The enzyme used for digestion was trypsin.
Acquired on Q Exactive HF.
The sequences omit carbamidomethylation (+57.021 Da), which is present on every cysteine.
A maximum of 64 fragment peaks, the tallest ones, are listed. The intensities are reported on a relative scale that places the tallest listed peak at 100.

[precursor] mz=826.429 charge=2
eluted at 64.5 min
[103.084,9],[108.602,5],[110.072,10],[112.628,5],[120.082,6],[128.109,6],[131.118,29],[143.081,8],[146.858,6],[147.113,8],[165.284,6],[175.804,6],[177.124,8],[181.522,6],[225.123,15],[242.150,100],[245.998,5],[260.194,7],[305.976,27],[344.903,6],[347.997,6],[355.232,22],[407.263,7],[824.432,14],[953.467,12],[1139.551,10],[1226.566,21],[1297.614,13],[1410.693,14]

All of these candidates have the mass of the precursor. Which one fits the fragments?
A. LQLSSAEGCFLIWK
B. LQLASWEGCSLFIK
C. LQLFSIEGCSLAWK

LQLASWEGCSLFIK, choice B. Per candidate, the matched b and y ions number 5 for A, 11 for B and 5 for C.

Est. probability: 0.99
Annotated peaks:
- 242.150: b2
- 355.232: b3
- 1226.566: y10
- 225.123: b2-NH3
- 1410.693: y12
- 824.432: y7
- 1297.614: y11
- 953.467: y8
- 1139.551: y9
- 147.113: y1
- 407.263: y3
- 260.194: y2
- 120.082: imm(F)